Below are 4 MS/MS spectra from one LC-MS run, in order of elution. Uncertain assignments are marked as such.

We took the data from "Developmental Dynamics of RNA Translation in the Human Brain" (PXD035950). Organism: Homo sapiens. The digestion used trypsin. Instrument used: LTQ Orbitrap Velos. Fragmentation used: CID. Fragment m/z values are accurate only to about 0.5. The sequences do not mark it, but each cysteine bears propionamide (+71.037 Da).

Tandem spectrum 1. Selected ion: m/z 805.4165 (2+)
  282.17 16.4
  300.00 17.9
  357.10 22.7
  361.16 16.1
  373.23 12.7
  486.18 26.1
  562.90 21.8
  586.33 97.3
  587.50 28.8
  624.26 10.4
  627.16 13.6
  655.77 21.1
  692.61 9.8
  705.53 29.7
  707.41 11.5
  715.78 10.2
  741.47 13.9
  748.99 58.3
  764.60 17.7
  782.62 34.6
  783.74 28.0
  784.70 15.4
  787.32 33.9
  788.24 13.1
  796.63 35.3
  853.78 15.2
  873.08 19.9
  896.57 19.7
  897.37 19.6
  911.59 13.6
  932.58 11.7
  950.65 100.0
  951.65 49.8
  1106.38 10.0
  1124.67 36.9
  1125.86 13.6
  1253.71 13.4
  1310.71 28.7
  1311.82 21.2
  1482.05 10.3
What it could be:
  [Acetyl]-ASVGECPAPVPVKDK 0.99
PTMs: acetylation on the N-terminus
Explained intensity: 70%
Bond coverage: 8 of 14
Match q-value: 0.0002
Measured neutral mass: 1608.818 Da
Peaks accounted for: 282.17 -> b3-H2O | 300.00 -> b3 | 357.10 -> b4 | 373.23 -> y3-NH3 | 486.18 -> b5 | 562.90 -> y10++ | 586.33 -> y5 | 587.50 -> y5 isotope | 655.77 -> y12++ | 705.53 -> y13++ | 748.99 -> y14++ | 782.62 -> y7 | 796.63 -> prec-H2O++ | 932.58 -> y9-H2O | 950.65 -> y9 | 951.65 -> y9 isotope | 1124.67 -> y10 | 1125.86 -> y10 isotope | 1253.71 -> y11 | 1310.71 -> y12 | 1311.82 -> y12 isotope

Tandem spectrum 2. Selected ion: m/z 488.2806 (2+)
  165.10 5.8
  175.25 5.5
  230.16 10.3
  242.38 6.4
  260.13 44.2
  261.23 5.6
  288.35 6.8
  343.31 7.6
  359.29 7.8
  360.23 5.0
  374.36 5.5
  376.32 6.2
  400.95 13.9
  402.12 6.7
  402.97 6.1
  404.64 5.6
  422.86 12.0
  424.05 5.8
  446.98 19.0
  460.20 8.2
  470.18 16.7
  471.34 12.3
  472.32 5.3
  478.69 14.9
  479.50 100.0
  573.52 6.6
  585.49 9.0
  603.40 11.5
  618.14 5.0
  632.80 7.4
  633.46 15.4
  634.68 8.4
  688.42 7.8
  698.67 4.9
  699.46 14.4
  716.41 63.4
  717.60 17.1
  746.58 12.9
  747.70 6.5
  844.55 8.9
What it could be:
  M[Oxidation]ELVQVLK 0.85
PTMs: oxidation on M1
Explained intensity: 47%
Bond coverage: 3 of 7
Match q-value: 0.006
Measured neutral mass: 974.547 Da
Peaks accounted for: 260.13 -> y2 | 359.29 -> y3 | 479.50 -> prec-H2O++ | 688.42 -> a6 | 699.46 -> y6 | 716.41 -> b6 | 717.60 -> b6 isotope

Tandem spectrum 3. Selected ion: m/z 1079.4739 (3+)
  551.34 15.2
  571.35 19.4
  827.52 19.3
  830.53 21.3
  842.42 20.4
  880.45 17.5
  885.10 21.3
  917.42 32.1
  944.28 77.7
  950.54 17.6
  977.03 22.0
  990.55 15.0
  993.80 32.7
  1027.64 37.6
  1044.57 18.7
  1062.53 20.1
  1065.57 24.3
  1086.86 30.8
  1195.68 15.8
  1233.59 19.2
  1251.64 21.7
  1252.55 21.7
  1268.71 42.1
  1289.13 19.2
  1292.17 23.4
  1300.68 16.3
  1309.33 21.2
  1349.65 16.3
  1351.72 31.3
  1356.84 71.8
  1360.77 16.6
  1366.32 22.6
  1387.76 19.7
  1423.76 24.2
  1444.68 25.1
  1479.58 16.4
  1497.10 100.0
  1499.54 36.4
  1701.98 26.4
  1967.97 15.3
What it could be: no confident match
Measured neutral mass: 3235.400 Da

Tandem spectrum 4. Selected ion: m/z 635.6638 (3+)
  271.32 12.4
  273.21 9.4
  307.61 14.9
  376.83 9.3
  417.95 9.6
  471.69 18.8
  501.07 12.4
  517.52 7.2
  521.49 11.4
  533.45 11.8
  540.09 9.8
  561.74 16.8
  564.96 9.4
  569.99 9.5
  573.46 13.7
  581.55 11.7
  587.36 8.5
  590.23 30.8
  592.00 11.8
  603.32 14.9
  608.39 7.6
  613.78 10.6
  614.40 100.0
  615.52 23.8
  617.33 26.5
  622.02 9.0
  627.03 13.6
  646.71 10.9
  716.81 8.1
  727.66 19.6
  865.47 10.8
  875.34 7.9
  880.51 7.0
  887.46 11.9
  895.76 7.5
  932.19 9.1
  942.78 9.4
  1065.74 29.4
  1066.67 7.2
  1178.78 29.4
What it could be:
  NNLSLAILTLEM[Oxidation]TGDQR 0.90
PTMs: oxidation on M12
Explained intensity: 10%
Bond coverage: 4 of 16
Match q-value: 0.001
Measured neutral mass: 1903.970 Da
Peaks accounted for: 590.23 -> y10++ | 592.00 -> b11++ | 646.71 -> y11++ | 895.76 -> y16++